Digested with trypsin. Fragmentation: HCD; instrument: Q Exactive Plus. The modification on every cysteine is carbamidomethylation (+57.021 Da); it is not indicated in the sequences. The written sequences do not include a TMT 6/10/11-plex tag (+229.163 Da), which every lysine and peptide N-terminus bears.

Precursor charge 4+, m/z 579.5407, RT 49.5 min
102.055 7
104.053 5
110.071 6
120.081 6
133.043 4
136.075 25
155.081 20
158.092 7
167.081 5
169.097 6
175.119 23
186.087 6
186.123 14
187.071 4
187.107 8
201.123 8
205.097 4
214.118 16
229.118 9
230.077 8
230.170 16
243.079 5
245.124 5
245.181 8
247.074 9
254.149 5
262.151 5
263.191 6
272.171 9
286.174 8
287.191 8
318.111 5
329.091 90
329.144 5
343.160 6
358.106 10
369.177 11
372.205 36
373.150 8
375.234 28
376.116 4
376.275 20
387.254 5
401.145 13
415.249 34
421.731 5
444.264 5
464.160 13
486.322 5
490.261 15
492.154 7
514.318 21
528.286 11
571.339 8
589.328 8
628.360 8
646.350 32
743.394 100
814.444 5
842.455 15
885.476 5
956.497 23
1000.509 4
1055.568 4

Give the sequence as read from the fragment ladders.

At charge 4+, a precursor m/z of 579.5407 gives a neutral mass of 2314.134 Da.

y ladder, read from the C-terminal end, beginning with water plus a proton (19.018):
y1 175.119: +156.101 = R
y2 262.151: +87.032 = S
y3 375.234: +113.083 = L/I
y4 490.261: +115.027 = D
y5 589.328: +99.067 = V
y6 646.350: +57.022 = G
y8 814.444: +168.094 = a gap that fits A + P (order open)
y9 885.476: +71.032 = A
y10 1000.509: +115.033 = D
Delta mass, final y ion to intact peptide (MH+): 1314.63 = a gap (residues unknown)

b series, read from the N-terminus, starting from a proton (1.007):
b1 287.191: +286.184 = G with the terminal +229.16
b2 415.249: +128.058 = Q
b3 514.318: +99.069 = V
b4 571.339: +57.021 = G
b5 628.360: +57.021 = G
b6 743.394: +115.034 = D
b7 842.455: +99.061 = V
b8 956.497: +114.042 = N
b9 1055.568: +99.071 = V

b 1055.568 plus y 1000.509 differs from the neutral mass plus two protons by 260.07 = a gap that fits E + M (order open)

From these steps alone: GQVGGDVNV{260.07}DA{168.094}GVDLSR. Leu and Ile weigh the same, so both are written L.

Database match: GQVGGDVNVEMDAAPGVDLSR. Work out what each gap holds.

260.07: EM, 260.083 by calculation
168.094: AP, 168.090 by calculation
Total: 2314.143 Da calculated, 2314.134 Da from the precursor.

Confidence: near certain
Fragment annotation: {"Imm-E": 102.055, "Imm-M": 104.053, "internal PG": 155.081, "y(1)-NH3": 158.092, "internal AP": 169.097, "y(1)": 175.119, "internal VN-CO": 186.123, "internal DA": 187.071, "internal LS": 201.123, "internal VN": 214.118, "internal VE": 229.118, "internal GGD": 230.077, "cleaved tag": 230.170, "y(2)-NH3": 245.124, "internal MD": 247.074, "internal PGV": 254.149, "y(2)": 262.151, "b(1)": 287.191, "internal MDA": 318.111, "internal DVN": 329.144, "internal NVE": 343.160, "internal EMD-H2O": 358.106, "internal PGVD": 369.177, "y(7)^2+": 372.205, "y(3)": 375.234, "internal EMD": 376.116, "a(2)": 387.254, "b(2)": 415.249, "a(3)": 486.322, "y(4)": 490.261, "b(3)": 514.318, "b(4)": 571.339, "y(5)": 589.328, "b(5)": 628.360, "y(6)": 646.350, "b(6)": 743.394, "y(8)": 814.444, "b(7)": 842.455, "y(9)": 885.476, "b(8)": 956.497, "y(10)": 1000.509, "b(9)": 1055.568}